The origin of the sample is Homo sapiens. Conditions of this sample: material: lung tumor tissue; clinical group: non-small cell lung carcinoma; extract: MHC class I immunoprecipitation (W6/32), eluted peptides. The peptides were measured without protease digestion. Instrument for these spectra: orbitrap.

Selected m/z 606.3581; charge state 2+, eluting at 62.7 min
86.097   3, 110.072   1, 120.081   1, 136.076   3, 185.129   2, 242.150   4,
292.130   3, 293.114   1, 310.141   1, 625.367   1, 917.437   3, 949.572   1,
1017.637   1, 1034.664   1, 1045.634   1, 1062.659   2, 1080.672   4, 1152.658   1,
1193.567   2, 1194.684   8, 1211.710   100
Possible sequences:
  RYVRKFVLM [very likely, 90%]
Modifications: none | Formula: C57H94N16O11S | Matched intensity: 78% | Bonds covered: 2 of 8 | Taxon: Homo sapiens | Residues whose order the peaks leave open: R1-V7
Peak identities: [(86.097, "Imm-L/I"), (120.081, "Imm-F"), (136.076, "Imm-Y"), (949.572, "b7"), (1034.664, "a8"), (1045.634, "b8-NH3"), (1062.659, "b8"), (1211.710, "precursor")]